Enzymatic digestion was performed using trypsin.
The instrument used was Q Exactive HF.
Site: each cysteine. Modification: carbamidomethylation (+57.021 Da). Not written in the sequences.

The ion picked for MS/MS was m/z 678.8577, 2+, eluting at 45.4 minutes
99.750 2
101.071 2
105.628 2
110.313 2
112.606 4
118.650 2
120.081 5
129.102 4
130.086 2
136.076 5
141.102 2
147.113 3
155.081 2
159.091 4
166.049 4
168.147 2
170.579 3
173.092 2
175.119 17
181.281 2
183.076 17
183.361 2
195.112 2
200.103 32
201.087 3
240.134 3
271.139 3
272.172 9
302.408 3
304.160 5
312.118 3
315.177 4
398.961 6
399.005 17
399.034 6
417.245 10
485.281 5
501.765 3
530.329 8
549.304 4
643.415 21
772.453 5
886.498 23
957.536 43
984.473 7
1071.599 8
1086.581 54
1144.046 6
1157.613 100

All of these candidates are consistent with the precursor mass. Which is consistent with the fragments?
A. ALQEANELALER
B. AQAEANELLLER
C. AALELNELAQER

Option B. How many b and y ions does each candidate match? 3 for A, 12 for B and 2 for C.

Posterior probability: 99%
Fragment matches: 101.071 Imm-Q, 173.092 internal-AE-CO, 175.119 y1, 183.076 b2-NH3, 200.103 b2, 201.087 internal-AE, 271.139 b3, 304.160 y2, 417.245 y3, 530.329 y4, 643.415 y5, 772.453 y6, 886.498 y7, 957.536 y8, 1086.581 y9, 1157.613 y10